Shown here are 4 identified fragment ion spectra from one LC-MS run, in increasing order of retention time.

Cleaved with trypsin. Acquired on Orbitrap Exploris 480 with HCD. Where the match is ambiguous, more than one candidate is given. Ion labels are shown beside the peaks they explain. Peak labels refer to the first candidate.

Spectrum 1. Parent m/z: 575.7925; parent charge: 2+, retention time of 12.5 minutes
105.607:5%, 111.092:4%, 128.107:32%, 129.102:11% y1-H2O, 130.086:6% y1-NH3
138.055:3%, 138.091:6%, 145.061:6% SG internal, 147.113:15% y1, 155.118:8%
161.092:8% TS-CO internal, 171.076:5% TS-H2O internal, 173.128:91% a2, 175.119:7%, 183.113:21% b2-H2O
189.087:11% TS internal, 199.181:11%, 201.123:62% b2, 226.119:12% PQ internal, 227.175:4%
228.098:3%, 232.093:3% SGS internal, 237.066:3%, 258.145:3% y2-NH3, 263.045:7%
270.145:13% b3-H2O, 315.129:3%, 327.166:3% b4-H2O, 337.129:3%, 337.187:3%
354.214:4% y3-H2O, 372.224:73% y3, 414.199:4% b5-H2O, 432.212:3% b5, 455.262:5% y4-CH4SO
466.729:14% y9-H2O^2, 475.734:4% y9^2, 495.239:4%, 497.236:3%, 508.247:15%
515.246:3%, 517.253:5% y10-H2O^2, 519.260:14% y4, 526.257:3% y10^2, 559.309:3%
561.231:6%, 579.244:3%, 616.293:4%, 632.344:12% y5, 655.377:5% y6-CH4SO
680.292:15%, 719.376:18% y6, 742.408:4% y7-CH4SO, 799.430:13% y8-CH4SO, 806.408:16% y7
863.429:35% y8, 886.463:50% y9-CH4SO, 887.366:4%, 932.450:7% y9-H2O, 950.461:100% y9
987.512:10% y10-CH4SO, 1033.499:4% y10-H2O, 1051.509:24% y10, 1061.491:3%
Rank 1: VTSGSSLM(+15.99)PQK (very high)
Mass error: +0.4 ppm
Share of listed intensity explained: 81%

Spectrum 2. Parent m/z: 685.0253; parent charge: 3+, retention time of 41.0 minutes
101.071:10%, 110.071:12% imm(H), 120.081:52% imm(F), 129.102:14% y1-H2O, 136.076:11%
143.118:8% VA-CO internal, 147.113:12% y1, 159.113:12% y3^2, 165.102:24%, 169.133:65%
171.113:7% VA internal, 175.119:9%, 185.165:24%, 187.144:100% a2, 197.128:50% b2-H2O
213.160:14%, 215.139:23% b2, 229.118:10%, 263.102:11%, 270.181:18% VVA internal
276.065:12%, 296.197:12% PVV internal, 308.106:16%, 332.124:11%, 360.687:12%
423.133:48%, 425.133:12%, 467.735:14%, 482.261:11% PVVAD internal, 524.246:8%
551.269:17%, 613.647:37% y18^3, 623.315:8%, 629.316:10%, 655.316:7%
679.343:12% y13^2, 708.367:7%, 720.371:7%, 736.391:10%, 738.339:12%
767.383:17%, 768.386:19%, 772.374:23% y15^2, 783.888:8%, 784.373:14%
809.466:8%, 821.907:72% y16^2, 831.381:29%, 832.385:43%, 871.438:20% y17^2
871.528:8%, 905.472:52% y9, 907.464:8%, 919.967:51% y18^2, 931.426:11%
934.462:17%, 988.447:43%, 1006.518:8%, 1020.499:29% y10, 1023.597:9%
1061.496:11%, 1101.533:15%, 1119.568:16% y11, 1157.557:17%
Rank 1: TIPVVADTHVDPEFGTGAVK (very high)
Mass error: +0.6 ppm
Share of listed intensity explained: 49%

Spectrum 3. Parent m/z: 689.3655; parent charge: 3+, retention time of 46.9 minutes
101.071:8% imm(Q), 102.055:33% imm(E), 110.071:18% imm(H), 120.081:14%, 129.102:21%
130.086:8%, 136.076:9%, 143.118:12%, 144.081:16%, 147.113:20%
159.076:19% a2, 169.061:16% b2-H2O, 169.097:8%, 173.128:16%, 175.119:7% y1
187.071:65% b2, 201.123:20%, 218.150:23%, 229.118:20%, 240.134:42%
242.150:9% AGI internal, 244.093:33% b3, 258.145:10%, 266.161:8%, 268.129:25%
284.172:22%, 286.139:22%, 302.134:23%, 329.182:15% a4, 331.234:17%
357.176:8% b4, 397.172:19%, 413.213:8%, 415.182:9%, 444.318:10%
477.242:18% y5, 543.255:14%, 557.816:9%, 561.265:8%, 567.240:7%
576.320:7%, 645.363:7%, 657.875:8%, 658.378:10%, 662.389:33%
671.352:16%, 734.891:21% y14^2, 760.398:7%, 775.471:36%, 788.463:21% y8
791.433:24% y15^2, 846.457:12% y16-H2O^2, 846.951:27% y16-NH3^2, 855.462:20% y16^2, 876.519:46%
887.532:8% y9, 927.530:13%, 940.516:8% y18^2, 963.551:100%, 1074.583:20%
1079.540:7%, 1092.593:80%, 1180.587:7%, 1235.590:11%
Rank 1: DAGIQLSEIDHVVLVGGSTR (very high)
Mass error: -2.8 ppm
Share of listed intensity explained: 31%

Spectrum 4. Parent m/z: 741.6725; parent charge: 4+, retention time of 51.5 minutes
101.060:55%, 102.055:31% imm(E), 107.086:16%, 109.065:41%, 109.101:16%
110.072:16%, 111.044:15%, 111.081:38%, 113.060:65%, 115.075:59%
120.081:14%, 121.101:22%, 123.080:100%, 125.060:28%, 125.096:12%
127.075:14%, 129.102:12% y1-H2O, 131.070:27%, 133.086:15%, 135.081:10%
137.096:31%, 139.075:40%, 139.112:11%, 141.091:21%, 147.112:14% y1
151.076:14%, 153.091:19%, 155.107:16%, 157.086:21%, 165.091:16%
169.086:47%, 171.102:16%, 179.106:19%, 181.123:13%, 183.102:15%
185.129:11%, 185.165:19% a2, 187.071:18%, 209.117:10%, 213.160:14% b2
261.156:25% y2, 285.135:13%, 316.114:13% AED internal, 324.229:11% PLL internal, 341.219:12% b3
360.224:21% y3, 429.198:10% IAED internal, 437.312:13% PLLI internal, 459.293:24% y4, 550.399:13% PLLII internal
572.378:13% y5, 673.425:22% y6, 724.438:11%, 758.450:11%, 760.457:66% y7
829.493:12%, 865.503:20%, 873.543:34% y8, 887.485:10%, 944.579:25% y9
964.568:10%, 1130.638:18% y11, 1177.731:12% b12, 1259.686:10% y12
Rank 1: VIQAGGSKPLLIIAEDVEGEALSTLVVNK (very high)
Mass error: +0.6 ppm
Share of listed intensity explained: 30%